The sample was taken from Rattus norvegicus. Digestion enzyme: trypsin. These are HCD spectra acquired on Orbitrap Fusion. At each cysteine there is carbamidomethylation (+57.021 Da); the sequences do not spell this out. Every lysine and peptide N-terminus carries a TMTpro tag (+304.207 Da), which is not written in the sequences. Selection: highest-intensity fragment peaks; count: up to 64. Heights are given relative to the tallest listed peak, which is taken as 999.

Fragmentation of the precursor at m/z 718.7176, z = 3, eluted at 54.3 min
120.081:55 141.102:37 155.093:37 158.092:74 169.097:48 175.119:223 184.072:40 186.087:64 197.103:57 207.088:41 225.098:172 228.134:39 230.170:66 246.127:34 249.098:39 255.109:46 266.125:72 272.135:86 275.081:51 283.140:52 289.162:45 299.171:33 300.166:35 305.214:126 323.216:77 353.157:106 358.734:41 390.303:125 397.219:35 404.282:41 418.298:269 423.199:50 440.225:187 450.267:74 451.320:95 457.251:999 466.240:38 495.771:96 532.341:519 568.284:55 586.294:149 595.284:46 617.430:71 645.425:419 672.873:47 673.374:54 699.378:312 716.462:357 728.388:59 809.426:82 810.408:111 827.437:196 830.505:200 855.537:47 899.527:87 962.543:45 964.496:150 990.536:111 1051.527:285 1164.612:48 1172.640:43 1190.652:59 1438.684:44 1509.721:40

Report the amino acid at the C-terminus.
Arginine [R].

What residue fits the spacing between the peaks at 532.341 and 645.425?
The difference is 113.084, which corresponds to leucine or isoleucine (L/I), residue mass 113.084.

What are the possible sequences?
- INLANCISHQIEPANR	confident, 99%

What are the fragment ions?
141.102 (int. PA-CO) | 158.092 (y1-NH3) | 169.097 (int. PA) | 175.119 (y1) | 186.087 (int. AN) | 197.103 (int. SH-CO) | 207.088 (int. SH-H2O) | 225.098 (int. SH) | 228.134 (int. NL) | 266.125 (int. HQ) | 272.135 (y2-NH3) | 275.081 (int. NC) | 283.140 (int. PAN) | 289.162 (y2) | 299.171 (int. NLA) | 305.214 (cleaved tag) | 353.157 (int. SHQ) | 390.303 (a1) | 418.298 (b1) | 440.225 (y4-NH3) | 457.251 (y4) | 466.240 (int. ISHQ) | 532.341 (b2) | 568.284 (y5-H2O) | 586.294 (y5) | 617.430 (a3) | 645.425 (b3) | 699.378 (y6) | 716.462 (b4) | 728.388 (b10(2+)) | 809.426 (y7-H2O) | 810.408 (y7-NH3) | 827.437 (y7) | 830.505 (b5) | 962.543 (a6) | 964.496 (y8) | 990.536 (b6) | 1051.527 (y9) | 1164.612 (y10) | 1172.640 (b8-H2O) | 1190.652 (b8) | 1438.684 (y12) | 1509.721 (y13)

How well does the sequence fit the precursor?
With a calculated m/z of 718.7185, the error comes to -1.2 ppm.

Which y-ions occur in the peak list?
y1, y2, y4, y5, y6, y7, y8, y9, y10, y12 and y13.

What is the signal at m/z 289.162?
mz=289.162; ion=y2; description=the last 2 residues (NR), charge 1+

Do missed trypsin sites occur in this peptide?
The peptide contains none.